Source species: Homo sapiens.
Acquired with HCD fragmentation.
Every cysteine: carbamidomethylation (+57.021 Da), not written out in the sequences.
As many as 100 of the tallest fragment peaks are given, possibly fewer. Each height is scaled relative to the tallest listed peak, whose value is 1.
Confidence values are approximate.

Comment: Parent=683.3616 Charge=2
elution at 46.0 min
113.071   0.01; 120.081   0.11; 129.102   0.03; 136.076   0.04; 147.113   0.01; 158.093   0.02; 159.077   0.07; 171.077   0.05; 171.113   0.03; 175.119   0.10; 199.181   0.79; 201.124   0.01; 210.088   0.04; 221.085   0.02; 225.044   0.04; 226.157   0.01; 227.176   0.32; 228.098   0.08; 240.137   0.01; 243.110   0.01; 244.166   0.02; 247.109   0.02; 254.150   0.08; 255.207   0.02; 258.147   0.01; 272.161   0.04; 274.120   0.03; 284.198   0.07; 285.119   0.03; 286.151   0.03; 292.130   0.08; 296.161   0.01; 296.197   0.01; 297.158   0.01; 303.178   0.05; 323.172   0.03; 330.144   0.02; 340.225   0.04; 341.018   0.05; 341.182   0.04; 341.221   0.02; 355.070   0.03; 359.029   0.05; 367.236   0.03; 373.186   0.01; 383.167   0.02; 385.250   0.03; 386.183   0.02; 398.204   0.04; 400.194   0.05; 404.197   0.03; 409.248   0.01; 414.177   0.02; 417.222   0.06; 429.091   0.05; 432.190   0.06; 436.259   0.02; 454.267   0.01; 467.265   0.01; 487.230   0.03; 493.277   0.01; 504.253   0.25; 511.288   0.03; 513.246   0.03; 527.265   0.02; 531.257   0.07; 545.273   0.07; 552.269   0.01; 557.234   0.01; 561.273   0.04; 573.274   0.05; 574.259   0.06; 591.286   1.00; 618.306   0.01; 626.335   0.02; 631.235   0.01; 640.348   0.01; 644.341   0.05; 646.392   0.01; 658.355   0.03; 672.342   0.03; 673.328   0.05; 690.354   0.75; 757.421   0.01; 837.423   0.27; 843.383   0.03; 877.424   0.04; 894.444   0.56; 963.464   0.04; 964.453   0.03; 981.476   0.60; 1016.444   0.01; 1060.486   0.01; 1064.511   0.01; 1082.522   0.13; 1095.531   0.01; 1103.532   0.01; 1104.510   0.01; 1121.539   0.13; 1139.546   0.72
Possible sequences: {"LLGTSGFVSSNQR": "high"}
Modified residues: none
Molecular formula: C58H96N18O20
Calculated monoisotopic mass: 1364.7048 Da
Bonds covered: 11 of 12
From protein: Protein Smaug homolog 1 (SAMD4A, Q9UPU9)
Position in protein: 613-625
Organism: Homo sapiens
Observed mass: 1364.709 Da
Order not fixed by the main ion series: none
Identified fragments:
y1	175.119
y2	303.178
y3	417.222
y4	504.253
y5	591.286
y6	690.354
y7	837.423
y8	894.444
y9	981.476
y10	1082.522
y11	1139.546
b2	227.176
b3	284.198
b4	385.250
y1-NH3	158.093
y2-NH3	286.151
y3-NH3	400.194
y4-NH3	487.230
y5-H2O	573.274
y5-NH3	574.259
y6-H2O	672.342
y6-NH3	673.328
y8-NH3	877.424
y9-H2O	963.464
y9-NH3	964.453
y10-H2O	1064.511
y11-H2O	1121.539
y11-H2O++	561.273
y12-NH3++	618.306
b4-H2O	367.236
b5-H2O	454.267
b6-H2O	511.288
b7-H2O	658.355
b8-H2O	757.421
a2	199.181
int(GT)	159.077
int(LG)	171.113
int(NQ)	243.110
int(LGT-H2O)	254.150
int(LGT)	272.161
int(SGF-H2O)	274.120
int(SGF)	292.130
int(SNQ)	330.144
immonium F	120.081